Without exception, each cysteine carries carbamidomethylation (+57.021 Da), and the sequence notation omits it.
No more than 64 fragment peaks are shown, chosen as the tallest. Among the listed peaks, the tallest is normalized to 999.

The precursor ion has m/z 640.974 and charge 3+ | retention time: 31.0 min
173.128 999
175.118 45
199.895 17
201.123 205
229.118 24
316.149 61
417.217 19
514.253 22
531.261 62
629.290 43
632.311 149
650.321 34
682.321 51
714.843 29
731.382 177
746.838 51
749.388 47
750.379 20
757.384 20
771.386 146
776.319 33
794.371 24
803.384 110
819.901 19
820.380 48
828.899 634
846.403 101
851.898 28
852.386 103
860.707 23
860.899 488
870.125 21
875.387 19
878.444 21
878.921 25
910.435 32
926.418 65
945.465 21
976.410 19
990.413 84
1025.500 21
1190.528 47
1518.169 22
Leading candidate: TVDLERDM(+15.99)VDVTNNQR
Posterior probability: 99%
Alternatives: -
Theoretical neutral mass: 1919.9007 Da
Intensity explained: 86%
Bonds covered: 12 of 15
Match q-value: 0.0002
Observed mass: 1919.900 Da
Peak identities: a2 at 173.128 | y14-CH4SO²⁺ at 828.899 | y14²⁺ at 860.899 | b2 at 201.123 | y6 at 731.382 | y5 at 632.311 | y13-CH4SO²⁺ at 771.386 | y13²⁺ at 803.384 | y14-NH3²⁺ at 852.386 | y7 at 846.403 | y4 at 531.261 | b3 at 316.149 | y12²⁺ at 746.838 | y11²⁺ at 682.321 | b10 at 1190.528 | y1 at 175.118 | y11-CH4SO²⁺ at 650.321 | y15²⁺ at 910.435 | y12-CH4SO²⁺ at 714.843 | y14-H2O²⁺ at 851.898 | y13-H2O²⁺ at 794.371 | DL internal at 229.118 | y8 at 945.465 | y3 at 417.217

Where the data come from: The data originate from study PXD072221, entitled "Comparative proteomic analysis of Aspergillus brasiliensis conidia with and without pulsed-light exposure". The analysed material came from Aspergillus brasiliensis CBS 101740. The sample: strain: CBS 101740; material: conidia; treatment: pulsed light; dose: 1.24 J/cm2. Enzyme used for proteolysis: trypsin. Analysis was carried out on Q Exactive HF.